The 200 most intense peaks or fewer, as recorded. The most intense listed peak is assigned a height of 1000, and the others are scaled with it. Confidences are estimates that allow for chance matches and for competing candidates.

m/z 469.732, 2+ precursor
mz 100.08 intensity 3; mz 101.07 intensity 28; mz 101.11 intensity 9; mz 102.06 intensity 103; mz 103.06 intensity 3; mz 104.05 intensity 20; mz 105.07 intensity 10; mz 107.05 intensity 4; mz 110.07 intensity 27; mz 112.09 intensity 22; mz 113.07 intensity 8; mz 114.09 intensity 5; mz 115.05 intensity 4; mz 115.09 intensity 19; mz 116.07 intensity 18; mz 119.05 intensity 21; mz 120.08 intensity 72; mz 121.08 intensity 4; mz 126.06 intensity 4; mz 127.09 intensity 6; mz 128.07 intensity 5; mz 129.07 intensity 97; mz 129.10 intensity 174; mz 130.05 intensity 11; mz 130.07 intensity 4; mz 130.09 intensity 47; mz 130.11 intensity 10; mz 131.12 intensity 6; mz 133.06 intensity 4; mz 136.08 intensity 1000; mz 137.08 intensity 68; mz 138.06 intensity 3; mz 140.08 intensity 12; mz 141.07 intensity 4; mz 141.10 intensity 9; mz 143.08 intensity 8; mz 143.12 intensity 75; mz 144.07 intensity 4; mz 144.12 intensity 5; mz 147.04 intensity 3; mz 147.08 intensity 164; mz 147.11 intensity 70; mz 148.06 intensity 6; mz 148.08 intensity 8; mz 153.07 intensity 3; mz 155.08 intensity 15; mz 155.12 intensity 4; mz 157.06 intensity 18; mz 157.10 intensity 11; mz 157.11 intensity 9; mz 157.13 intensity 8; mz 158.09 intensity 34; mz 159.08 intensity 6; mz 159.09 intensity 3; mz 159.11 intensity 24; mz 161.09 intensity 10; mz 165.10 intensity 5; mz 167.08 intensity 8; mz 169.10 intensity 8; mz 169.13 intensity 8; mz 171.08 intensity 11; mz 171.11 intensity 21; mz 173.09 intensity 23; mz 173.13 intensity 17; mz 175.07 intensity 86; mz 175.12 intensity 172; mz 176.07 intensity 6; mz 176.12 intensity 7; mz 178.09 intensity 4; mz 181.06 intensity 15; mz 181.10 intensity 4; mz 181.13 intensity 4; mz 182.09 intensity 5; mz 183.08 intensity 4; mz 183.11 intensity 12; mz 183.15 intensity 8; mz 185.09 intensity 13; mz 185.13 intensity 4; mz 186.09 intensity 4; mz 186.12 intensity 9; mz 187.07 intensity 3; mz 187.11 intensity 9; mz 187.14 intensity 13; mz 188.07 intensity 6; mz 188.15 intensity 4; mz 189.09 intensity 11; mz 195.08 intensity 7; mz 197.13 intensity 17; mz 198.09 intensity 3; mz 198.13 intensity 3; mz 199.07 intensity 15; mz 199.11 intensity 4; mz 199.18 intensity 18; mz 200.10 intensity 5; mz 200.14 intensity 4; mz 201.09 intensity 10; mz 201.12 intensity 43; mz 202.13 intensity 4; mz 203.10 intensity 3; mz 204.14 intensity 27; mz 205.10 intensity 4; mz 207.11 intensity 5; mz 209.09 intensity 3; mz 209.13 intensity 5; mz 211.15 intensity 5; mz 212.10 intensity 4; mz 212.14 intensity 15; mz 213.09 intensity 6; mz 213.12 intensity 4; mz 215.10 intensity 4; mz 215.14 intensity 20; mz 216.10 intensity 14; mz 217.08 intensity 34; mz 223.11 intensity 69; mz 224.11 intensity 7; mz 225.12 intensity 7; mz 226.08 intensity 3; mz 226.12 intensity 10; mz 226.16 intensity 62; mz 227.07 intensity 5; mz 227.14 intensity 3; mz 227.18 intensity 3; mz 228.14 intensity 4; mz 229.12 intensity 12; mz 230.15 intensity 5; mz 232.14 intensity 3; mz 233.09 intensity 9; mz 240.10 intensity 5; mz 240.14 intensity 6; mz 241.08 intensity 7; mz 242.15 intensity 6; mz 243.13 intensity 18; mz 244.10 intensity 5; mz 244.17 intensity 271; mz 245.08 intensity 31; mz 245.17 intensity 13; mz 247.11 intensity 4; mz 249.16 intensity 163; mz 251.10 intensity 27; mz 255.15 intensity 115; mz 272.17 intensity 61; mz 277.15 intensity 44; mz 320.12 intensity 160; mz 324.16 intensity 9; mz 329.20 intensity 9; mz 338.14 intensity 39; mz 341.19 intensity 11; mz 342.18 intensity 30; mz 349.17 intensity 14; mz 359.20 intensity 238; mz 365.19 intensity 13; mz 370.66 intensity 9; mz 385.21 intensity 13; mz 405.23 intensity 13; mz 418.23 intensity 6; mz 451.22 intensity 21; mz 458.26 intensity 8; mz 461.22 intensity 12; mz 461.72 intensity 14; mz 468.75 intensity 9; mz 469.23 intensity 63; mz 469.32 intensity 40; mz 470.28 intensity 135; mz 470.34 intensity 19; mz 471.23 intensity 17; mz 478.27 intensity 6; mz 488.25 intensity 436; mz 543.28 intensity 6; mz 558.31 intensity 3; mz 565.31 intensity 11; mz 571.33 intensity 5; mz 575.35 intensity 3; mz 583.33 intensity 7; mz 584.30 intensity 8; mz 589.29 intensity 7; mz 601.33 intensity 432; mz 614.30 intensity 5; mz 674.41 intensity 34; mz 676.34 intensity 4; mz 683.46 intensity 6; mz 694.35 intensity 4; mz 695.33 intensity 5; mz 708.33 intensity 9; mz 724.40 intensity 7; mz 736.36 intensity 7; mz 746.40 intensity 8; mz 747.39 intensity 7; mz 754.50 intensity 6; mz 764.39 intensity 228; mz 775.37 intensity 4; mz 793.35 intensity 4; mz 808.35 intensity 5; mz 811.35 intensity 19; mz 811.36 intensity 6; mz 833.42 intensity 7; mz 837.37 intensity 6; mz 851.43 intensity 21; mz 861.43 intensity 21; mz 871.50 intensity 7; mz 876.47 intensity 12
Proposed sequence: SSYLESPR (very high)
PTMs: none | Monoisotopic mass: 937.4505 Da | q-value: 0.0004 | Source protein: YLP motif-containing protein 1 (YLPM1, P49750)
Labelled peaks: 136.08 (immonium Y), 488.25 (y4), 601.33 (y5), 359.20 (y3), 764.39 (y6), 175.12 (y1), 147.08 (a2), 249.16 (int YL-CO), 320.12 (b3-H2O), 255.15 (y2-NH3), 102.06 (immonium E), 175.07 (b2), 223.11 (int SY-CO), 137.08 (immonium Y iso1), 272.17 (y2), 277.15 (int YL), 338.14 (b3), 158.09 (y1-NH3), 217.08 (int ES), 342.18 (y3-NH3), 251.10 (int SY), 112.09 (immonium R-NH3), 451.22 (b4), 851.43 (y7), 215.14 (int LE-CO), 243.13 (int LE), 157.06 (b2-H2O), 199.07 (int ES-H2O), 185.09 (int SP), 461.22 (precursor-NH3^2), 157.10 (int SP-CO), 341.19 (y3-H2O), 189.09 (int ES-CO), 233.09 (int SY-H2O), 157.11 (y1-H2O), 148.08 (a2 iso1), 584.30 (y5-NH3), 167.08 (int SP-H2O), 583.33 (y5-H2O), 225.12 (int LE-H2O), 224.11 (int SY-CO iso1), 176.12 (y1 iso1), 833.42 (y7-H2O), 176.07 (b2 iso1), 103.06 (immonium E iso1)

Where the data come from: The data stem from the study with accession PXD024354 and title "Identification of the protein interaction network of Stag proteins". Species of origin: Homo sapiens. The study maps chromatin-bound STAG1 (SA1) interaction partners in HCT116 cells with and without acute auxin-induced RAD21 (cohesin) degradation. SA1 immunoprecipitations from untreated, auxin-treated, control siRNA and SA1 siRNA cells, plus IgG mock pulldowns, were compared by label-free quantification in three biological replicates. Recorded for this sample: strain: HCT116 RAD21-mAID-mClover OsTIR1; material: chromatin-bound protein immunoprecipitate. Proteins were digested with trypsin. Spectra from Q Exactive. Fragments with a clear isotope pattern were recalculated as singly charged ions.